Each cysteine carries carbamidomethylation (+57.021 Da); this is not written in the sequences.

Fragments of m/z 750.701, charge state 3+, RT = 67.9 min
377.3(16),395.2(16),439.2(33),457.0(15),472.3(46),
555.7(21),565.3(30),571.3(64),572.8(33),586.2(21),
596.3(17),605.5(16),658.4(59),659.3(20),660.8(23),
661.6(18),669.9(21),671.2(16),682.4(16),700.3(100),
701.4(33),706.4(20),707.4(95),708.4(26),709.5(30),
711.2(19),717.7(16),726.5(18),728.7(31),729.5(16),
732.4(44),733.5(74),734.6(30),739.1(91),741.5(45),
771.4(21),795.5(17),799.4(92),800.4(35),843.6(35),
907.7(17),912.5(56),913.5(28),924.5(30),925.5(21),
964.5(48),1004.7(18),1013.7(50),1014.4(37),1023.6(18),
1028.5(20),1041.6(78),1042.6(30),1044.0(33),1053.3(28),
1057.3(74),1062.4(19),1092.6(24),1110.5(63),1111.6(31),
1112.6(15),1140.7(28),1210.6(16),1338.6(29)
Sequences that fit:
* HSVLQTEEGEVELVEGHTEK - near certain
Modified residues: none
Monoisotopic mass: 2249.0812 Da
Share of listed intensity explained: 54%
Bonds covered: 13 of 19
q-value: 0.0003
Source protein: AbrB family transcriptional regulator (Stage V sporulation protein T) (HNR31_003528, A0A7V9Z9T9)
Order taken from the database: V3-L4, T6-E7, G9-E10, G16-H17, T18-K20
Peak labels:
ion	m/z
y3	377.3
y8^2	457.0
b10^2	555.7
b5	565.3
y5	571.3
b11-18^2	596.3
b11^2 or y16^3	605.5
b12-18^2	660.8
b12^2	669.9
y6-18	682.4
y6	700.3
y6 13C	701.4
b13^2	726.5
y13^2	728.7
b7	795.5
y7	799.4
y7 13C	800.4
y15^2	843.6
y16^2	907.7
y8	912.5
y8 13C	913.5
b8	924.5
b8 13C	925.5
y17^2 or b9-17	964.5
y18^2	1013.7
y9	1041.6
y9 13C	1042.6
y19^2	1057.3
b10	1110.5
b10 13C	1111.6
y10	1140.7
b12	1338.6

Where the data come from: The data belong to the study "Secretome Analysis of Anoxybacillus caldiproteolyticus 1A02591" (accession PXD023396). The sample was taken from Thermaerobacillus caldiproteolyticus. Recorded for this sample: strain: 1A02591; material: culture supernatant (secretome); medium: casein medium (0.3% casein, 0.2% yeast extract, artificial seawater, pH 7.5); time: 12 h growth at 55°C; extract: TCA/acetone precipitated proteins, trypsin digest; genome: JAEILW000000000. Peptides were produced with trypsin as the protease. MS2 spectra: CID, acquired on LTQ Orbitrap Elite. Fragment m/z values are accurate only to about 0.5.